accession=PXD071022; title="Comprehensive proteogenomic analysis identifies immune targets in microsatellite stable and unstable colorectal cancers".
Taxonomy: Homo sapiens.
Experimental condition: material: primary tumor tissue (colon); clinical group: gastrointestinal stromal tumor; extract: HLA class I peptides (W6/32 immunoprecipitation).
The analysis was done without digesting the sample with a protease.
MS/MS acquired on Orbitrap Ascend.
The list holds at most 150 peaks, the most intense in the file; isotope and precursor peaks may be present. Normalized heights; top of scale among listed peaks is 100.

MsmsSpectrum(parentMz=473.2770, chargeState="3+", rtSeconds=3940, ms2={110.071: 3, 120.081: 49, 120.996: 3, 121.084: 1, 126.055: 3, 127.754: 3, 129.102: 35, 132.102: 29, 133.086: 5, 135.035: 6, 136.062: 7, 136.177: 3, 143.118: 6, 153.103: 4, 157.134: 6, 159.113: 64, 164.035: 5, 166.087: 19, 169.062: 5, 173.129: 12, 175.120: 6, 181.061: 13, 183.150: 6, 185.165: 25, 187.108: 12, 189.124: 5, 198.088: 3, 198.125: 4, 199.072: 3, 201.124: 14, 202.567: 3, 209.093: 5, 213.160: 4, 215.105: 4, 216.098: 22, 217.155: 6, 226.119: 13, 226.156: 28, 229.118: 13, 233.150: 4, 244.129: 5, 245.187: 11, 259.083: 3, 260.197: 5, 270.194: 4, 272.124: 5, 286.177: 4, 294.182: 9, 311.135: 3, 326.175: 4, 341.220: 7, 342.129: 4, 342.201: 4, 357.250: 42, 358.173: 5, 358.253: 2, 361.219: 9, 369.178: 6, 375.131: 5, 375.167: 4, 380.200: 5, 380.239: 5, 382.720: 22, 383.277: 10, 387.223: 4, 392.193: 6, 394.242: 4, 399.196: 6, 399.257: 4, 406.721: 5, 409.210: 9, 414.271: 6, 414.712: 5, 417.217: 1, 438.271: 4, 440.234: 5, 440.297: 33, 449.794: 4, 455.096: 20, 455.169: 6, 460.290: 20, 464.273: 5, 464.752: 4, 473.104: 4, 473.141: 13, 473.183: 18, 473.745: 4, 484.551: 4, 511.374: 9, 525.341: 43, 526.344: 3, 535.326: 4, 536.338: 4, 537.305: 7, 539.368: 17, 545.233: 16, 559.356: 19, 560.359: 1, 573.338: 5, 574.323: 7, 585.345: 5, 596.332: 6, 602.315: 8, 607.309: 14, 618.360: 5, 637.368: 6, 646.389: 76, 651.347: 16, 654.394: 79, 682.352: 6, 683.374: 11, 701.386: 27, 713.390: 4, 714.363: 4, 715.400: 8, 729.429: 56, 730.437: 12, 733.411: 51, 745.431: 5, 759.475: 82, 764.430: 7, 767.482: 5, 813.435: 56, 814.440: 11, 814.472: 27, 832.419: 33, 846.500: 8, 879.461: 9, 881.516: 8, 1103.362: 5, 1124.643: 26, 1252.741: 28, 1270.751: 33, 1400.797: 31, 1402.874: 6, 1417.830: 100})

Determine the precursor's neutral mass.
Using (m/z − 1.00728) × 3, the mass is 1416.809 Da.

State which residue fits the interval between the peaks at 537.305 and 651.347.
The spacing comes out at 114.042. That corresponds to asparagine (N), residue mass 114.043.

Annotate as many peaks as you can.
y1 166.087, y2 294.182, y3 409.210, y4 537.305, y5 651.347, y5²⁺ 326.175, y6 764.430, y6²⁺ 382.720, y7 879.461, y7²⁺ 440.234, b2 270.194, b3 383.277, b4 440.297, b5 539.368, b6 654.394, b7 767.482, b8 881.516, b10 1124.643, b11 1252.741, b6-NH3 637.368, b11-NH3²⁺ 618.360, a5 511.374, int. GVD 272.124, int. NKD 358.173, F immonium 120.081, F immonium M+1 121.084

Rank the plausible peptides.
RIIGVDINKDKF 99%

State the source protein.
Alcohol dehydrogenase class-3 (ADH5, P11766), residues 218 to 229.

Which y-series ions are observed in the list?
y1, y2, y3, y4, y5, y6 and y7.